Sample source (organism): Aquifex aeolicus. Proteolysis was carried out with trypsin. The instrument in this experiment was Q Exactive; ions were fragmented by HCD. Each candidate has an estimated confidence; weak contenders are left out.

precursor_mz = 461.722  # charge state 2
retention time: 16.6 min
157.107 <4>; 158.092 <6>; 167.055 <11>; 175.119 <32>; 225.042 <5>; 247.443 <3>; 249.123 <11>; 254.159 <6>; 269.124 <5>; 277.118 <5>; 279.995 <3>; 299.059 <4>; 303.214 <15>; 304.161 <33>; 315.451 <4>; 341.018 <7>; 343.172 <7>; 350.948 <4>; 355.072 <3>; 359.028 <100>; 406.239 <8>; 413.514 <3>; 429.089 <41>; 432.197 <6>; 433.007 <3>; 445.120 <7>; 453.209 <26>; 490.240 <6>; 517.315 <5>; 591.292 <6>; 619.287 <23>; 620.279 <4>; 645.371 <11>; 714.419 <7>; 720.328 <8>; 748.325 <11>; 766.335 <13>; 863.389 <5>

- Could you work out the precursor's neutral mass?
  921.429 Da, which is the difference m/z − 1.00728 multiplied by 2.

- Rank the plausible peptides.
  1. RGEFEER [confident, 98%]

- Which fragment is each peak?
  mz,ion
157.11,y1-H2O
158.09,y1-NH3
175.12,y1
304.16,y2
343.17,b3
453.21,parent-NH3^2
490.24,b4
591.29,a5
619.29,b5
720.33,a6
748.33,b6
766.34,y6